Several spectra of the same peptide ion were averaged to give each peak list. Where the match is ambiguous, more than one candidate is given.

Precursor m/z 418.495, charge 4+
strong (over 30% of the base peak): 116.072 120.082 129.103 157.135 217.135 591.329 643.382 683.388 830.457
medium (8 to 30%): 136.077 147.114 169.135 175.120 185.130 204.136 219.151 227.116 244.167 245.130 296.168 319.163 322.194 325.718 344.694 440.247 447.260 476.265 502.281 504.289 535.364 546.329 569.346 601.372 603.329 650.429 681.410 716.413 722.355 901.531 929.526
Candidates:
- VFIRADLNVPVKDGK (99%)
Chemical formula: C76H127N21O21; Theoretical neutral mass: 1669.9515 Da; Protein match: Phosphoglycerate kinase (pgk, P0A799); Position in protein: 16-30; Organism: Escherichia coli
Ion assignments: immonium F at 120.082, y(1)-18 at 129.103, y(1) at 147.114, y(2) at 204.136, a(2) at 219.151, y(3) at 319.163, y(6)(2+) at 322.194, internal PVKD at 440.247, y(4) at 447.260, y(5) at 546.329, y(6) at 643.382, a(8) at 901.531, b(8) at 929.526

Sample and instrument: Origin (species): Escherichia coli. Fragmentation: HCD.